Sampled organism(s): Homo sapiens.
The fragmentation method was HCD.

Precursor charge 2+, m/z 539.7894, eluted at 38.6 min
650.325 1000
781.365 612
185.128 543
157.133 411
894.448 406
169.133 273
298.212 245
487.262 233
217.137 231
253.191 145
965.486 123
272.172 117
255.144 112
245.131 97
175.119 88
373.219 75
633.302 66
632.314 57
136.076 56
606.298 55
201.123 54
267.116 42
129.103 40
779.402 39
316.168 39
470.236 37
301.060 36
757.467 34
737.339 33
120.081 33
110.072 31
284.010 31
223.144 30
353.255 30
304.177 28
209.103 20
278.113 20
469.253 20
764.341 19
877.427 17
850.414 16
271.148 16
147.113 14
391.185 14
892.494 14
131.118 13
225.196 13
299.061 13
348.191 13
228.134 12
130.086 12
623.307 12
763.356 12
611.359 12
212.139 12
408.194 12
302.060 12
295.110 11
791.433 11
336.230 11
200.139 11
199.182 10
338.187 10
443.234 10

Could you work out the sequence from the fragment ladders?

A neutral mass of 1077.564 Da follows from the precursor at m/z 539.7894 with charge 2+.

Series: y; read from: C-terminus; start: water plus a proton (19.018):
y1 175.119: +156.101 = R
y2 272.172: +97.053 = P
y3 373.219: +101.047 = T
y4 487.262: +114.043 = N
y5 650.325: +163.063 = Y
y6 781.365: +131.040 = M
y7 894.448: +113.083 = L/I
y8 965.486: +71.038 = A
Step from the final y ion to the whole peptide (MH+): 113.09 = L/I

The b ions, taken from the N-terminus, build up from a proton (1.007):
b2 185.128: +184.121 = possibly A + L/I
b3 298.212: +113.084 = L/I

The peptide comes out as LALMYNTPR, calculated mass 1077.564 Da. The ladders do not distinguish L from I.

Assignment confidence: 99%
Fragment annotation: 175.12 [y1], 272.17 [y2], 373.22 [y3], 487.26 [y4], 650.33 [y5], 781.37 [y6], 391.19 [y6++], 894.45 [y7], 965.49 [y8], 185.13 [b2], 298.21 [b3], 255.14 [y2-NH3], 469.25 [y4-H2O], 470.24 [y4-NH3], 632.31 [y5-H2O], 633.30 [y5-NH3], 763.36 [y6-H2O], 764.34 [y6-NH3], 877.43 [y7-NH3], 157.13 [a2], 217.14 [LM-CO internal], 245.13 [LM internal], 267.12 [MY-CO internal], 278.11 [YN internal], 295.11 [MY internal], 316.17 [ALM internal], 408.19 [LMY internal], 136.08 [imm. Y]